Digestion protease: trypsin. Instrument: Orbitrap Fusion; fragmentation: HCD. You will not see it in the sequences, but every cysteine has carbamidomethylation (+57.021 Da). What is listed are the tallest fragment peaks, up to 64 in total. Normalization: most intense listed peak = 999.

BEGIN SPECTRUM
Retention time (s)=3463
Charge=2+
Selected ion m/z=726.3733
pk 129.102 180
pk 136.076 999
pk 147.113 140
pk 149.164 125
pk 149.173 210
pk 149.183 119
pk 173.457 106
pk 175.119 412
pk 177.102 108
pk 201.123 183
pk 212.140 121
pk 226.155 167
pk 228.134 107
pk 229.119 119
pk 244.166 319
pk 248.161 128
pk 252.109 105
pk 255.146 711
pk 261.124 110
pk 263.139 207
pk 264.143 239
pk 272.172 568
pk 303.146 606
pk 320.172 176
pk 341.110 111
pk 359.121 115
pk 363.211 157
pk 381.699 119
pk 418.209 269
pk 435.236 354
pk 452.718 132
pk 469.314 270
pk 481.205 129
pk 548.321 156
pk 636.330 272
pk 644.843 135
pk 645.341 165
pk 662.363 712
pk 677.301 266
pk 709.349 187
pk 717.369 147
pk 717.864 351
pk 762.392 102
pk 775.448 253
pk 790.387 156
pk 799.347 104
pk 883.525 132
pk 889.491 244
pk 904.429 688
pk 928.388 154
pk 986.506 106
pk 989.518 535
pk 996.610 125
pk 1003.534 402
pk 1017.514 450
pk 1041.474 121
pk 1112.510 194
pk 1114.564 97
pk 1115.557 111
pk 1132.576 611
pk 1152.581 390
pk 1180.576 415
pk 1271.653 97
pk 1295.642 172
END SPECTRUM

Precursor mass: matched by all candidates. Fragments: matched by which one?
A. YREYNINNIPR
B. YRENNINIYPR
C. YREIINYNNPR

The peptide is YRENNINIYPR (B).

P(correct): 99%
Assignments:
136.076 immonium Y
662.363 y5
255.146 y2-17
904.429 b7
1132.576 y9
303.146 b2-17
272.172 y2
989.518 a8
1017.514 b8
1180.576 b9
175.119 y1
1003.534 y8
1152.581 a9
435.236 y3
717.864 parent-17^2
636.330 y10-17^2
418.209 y3-17
677.301 b5
775.448 y6
889.491 y7
320.172 b2
645.341 y5-17
790.387 b6
548.321 y4
717.369 parent-18^2
644.843 y10^2
452.718 b7^2
1115.557 y9-17
261.124 int(YP)
228.134 int(NI)
986.506 y8-17
762.392 a6
1271.653 y10-17
1114.564 y9-18